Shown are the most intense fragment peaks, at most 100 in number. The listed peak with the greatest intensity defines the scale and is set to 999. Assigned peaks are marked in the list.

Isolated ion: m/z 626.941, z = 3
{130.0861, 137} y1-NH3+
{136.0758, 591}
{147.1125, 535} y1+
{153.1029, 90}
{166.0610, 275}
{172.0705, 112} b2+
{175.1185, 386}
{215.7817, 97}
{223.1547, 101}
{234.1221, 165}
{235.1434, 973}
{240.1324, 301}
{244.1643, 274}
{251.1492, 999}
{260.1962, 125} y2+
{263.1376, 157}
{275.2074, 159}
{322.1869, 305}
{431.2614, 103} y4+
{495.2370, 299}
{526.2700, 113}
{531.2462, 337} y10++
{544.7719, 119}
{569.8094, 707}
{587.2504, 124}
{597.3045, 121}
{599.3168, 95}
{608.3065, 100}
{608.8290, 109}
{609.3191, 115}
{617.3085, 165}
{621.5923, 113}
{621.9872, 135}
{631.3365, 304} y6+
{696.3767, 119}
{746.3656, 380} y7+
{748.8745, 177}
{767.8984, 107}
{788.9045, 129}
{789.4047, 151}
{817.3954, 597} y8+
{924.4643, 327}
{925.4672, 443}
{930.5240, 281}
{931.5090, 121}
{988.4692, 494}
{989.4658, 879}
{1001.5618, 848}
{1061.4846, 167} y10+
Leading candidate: NGSFHQM[Oxidation]PM[Oxidation]ADAEGNIK
Conf.: 99%
Mods: oxidation on M7 and oxidation on M9
Monoisotopic mass: 1877.8036 Da
Matched intensity: 20%
Bonds covered: 8 of 16
Protein: Cystathionine beta-synthase (100115316, A0A7M7GAW2)
Residues: 401-417
Precursor neutral mass: 1877.801 Da

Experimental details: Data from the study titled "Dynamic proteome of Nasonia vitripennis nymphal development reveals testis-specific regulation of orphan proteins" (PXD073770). Source organism: Nasonia vitripennis. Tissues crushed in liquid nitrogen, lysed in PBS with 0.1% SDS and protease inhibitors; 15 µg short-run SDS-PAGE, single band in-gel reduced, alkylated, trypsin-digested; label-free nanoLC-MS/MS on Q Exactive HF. Proteolytic enzyme: trypsin. Spectrometer: Q Exactive HF.